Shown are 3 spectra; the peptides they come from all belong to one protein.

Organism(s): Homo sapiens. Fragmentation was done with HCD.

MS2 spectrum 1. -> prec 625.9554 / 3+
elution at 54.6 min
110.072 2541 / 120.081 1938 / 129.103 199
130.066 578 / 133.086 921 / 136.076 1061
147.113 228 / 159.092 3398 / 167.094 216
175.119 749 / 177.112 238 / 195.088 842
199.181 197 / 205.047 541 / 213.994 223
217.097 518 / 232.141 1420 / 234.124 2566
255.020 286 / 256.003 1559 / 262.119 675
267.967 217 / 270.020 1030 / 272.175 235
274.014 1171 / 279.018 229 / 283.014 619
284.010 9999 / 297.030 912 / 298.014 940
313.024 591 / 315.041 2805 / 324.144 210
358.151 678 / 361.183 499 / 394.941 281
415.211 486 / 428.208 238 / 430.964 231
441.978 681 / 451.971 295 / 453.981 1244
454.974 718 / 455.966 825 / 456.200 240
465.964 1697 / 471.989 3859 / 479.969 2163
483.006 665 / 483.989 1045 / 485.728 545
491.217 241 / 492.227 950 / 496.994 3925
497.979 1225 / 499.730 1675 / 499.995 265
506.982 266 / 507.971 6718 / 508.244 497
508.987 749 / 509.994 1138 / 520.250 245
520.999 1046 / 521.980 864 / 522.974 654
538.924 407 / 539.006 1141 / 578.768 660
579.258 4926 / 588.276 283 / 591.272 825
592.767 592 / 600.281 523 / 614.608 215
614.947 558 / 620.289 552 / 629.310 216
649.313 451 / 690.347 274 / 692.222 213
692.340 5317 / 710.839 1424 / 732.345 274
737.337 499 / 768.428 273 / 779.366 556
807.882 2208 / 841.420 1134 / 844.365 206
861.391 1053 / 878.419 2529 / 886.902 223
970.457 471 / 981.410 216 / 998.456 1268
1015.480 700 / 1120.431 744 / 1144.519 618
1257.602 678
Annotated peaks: 110.072 imm H, 120.081 imm F, 136.076 imm Y, 159.092 imm W, 175.119 y1, 232.141 y2, 234.124 a2, 262.119 b2, 358.151 internal-GHY, 361.183 y3, 456.200 b4, 491.217 b8-NH3(2+), 492.227 y4, 499.730 b8(2+), 508.244 y8(2+), 538.924 y13(3+), 579.258 y5, 592.767 b9(2+), 620.289 parent-NH3(3+), 629.310 y10(2+), 649.313 b10(2+), 692.340 y6, 710.839 y11(2+), 732.345 b6, 779.366 y12(2+), 807.882 y13(2+), 844.365 b7-NH3, 861.391 b7, 878.419 y7, 970.457 a8, 981.410 b8-NH3, 998.456 b8, 1015.480 y8, 1144.519 y9, 1257.602 y10
Proposed sequence: NFGHYLEHWLSMEGR - 0.90

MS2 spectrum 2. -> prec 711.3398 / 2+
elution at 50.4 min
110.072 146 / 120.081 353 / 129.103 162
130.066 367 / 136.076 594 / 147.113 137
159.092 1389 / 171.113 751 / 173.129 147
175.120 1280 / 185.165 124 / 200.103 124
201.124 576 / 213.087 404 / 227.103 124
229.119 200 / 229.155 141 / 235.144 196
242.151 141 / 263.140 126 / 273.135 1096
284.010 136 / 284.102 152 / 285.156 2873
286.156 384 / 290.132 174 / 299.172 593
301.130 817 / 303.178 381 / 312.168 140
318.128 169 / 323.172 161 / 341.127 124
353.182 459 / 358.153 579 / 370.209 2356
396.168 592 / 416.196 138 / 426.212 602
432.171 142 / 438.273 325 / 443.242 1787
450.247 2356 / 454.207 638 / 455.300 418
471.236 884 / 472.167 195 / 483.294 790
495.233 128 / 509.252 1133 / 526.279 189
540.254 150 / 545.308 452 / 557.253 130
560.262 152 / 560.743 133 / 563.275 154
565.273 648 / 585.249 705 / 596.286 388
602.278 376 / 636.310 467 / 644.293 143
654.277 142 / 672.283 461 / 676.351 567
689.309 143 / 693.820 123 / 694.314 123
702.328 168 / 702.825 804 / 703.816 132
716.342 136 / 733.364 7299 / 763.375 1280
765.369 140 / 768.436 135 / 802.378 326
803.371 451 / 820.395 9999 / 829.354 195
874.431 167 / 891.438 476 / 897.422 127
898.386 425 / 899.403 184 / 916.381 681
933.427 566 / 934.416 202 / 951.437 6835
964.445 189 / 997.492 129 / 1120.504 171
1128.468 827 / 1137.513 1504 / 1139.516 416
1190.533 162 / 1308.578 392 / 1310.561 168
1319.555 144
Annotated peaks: 120.081 imm F, 159.092 imm W, 171.113 b2, 175.120 y1, 273.135 internal-NW-CO, 285.156 b3, 290.132 internal-WM-CO, 301.130 internal-NW, 303.178 y2, 318.128 internal-WM, 358.153 internal-GNW, 432.171 internal-NWM, 443.242 a4, 450.247 y3, 454.207 b4-NH3, 471.236 b4, 560.262 y9-H2O(2+), 560.743 y9-NH3(2+), 565.273 y4, 585.249 b5-NH3, 602.278 b5, 636.310 y5, 672.283 b6-NH3, 689.309 b6, 702.328 parent-H2O(2+), 702.825 parent-NH3(2+), 716.342 y6-NH3, 733.364 y6, 802.378 y7-H2O, 803.371 y7-NH3, 820.395 y7, 933.427 y8-H2O, 934.416 y8-NH3, 951.437 y8, 1137.513 y9, 1308.578 y11
Proposed sequence: LGNWMSPADFQR - 0.99

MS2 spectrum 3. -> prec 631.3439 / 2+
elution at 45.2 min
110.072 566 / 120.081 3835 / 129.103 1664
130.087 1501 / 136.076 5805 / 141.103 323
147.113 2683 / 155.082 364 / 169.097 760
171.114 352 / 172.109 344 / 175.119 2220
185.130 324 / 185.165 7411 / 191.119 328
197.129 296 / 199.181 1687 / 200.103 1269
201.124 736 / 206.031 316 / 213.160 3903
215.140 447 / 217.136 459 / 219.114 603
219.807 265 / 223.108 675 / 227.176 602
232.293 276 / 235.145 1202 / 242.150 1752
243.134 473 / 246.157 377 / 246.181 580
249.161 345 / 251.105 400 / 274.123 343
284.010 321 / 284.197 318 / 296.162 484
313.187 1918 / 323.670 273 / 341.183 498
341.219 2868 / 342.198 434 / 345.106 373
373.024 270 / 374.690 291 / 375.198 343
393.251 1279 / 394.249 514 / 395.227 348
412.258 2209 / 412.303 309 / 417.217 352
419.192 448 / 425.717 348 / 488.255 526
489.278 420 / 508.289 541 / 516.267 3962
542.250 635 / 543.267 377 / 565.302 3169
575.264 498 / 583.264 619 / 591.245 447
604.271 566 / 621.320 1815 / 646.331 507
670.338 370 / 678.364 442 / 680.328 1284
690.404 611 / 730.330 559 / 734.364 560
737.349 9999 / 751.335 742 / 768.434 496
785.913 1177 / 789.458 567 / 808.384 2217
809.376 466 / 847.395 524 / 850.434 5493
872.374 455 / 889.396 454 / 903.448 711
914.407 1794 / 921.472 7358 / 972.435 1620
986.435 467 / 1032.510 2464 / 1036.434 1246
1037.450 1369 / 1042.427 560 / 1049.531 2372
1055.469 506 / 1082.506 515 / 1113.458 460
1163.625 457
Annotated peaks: 120.081 imm F, 129.103 y1-H2O, 130.087 y1-NH3, 147.113 y1, 171.114 internal-LG, 172.109 internal-QA-CO, 185.130 internal-AL, 185.165 a2, 200.103 internal-QA, 213.160 b2, 242.150 internal-LQ, 246.181 y2, 313.187 internal-LQA, 341.219 b3, 345.106 internal-GDGD, 393.251 y3, 394.249 b4-H2O, 395.227 b4-NH3, 412.258 b4, 419.192 internal-GDFV, 425.717 y8(2+), 516.267 y10-H2O(2+), 565.302 y5, 680.328 y6, 737.349 y7, 850.434 y8, 921.472 y9, 1032.510 y10-NH3, 1049.531 y10
Proposed sequence: VLQALGDGDFVK - 0.99

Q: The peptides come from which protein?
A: Phosphoenolpyruvate carboxykinase [GTP], mitochondrial (PCK2, Q16822).

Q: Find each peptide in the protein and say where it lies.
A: LGNWMSPADFQR (131-142), VLQALGDGDFVK (198-209), NFGHYLEHWLSMEGR (507-521).

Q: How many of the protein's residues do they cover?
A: Covered residues: 39/640 (6%).